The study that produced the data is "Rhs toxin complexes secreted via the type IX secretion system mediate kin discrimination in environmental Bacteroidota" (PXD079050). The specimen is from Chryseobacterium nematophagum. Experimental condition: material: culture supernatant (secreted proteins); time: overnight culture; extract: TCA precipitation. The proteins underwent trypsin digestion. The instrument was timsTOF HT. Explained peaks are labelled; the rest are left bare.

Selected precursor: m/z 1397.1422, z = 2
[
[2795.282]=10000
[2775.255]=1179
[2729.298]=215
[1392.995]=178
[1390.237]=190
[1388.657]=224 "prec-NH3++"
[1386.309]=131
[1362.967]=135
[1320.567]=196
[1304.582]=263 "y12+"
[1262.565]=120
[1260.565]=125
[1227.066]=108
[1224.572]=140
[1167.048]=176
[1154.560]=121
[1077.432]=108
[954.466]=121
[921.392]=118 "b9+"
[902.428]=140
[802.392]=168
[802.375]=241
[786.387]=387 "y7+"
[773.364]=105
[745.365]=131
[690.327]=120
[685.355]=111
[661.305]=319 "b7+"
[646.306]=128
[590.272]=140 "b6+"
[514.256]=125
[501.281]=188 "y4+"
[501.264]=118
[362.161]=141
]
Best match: NM(ox)VTGAAQ(deam)MDGAILVC(cam)AATDGPMPQTR (tentative, 50%); alternatively NM(ox)VTGAAQMDGAILVC(cam)AATDGPMPQTR at M+1 (speculative, 5%); alternatively something else (tentative, 45%)
The 1 Da shift has two readings: isotope or deamidation.